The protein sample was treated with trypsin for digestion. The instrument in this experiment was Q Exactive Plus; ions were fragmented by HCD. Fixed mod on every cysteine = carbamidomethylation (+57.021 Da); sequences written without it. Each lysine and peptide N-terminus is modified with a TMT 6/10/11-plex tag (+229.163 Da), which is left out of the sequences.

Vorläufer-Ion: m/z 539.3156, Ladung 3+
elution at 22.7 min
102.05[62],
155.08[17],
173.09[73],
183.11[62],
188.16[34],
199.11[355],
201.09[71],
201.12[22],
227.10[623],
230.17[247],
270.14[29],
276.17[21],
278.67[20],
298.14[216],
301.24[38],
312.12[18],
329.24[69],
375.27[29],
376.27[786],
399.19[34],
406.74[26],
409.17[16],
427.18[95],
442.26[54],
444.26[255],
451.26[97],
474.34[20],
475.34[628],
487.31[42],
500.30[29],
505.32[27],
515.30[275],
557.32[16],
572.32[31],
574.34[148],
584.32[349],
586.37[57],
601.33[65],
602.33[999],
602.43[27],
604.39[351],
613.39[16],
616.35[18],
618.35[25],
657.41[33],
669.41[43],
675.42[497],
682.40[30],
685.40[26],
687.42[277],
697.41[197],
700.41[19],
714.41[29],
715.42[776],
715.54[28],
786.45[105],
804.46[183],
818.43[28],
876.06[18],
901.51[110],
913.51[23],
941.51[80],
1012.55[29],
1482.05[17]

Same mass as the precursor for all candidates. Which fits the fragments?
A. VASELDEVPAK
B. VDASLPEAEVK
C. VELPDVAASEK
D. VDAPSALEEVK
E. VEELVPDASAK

Best fit: B

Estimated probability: 99%
Peak labels: 102.05 immonium E; 173.09 int EA-CO; 183.11 int SL-H2O; 199.11 int PE-CO; 201.09 int EA; 201.12 int SL; 227.10 int PE; 230.17 cleaved tag; 298.14 int PEA; 301.24 a1; 329.24 b1; 376.27 y1; 427.18 int PEAE; 442.26 y6-H2O 2+; 444.26 b2; 451.26 y6 2+; 475.34 y2; 487.31 a3; 515.30 b3; 574.34 a4; 584.32 b4-H2O; 586.37 y3-H2O; 602.33 b4; 604.39 y3; 657.41 y4-H2O; 675.42 y4; 687.42 a5; 697.41 b5-H2O; 715.42 b5; 786.45 y5-H2O; 804.46 y5; 901.51 y6; 913.51 a7; 941.51 b7; 1012.55 b8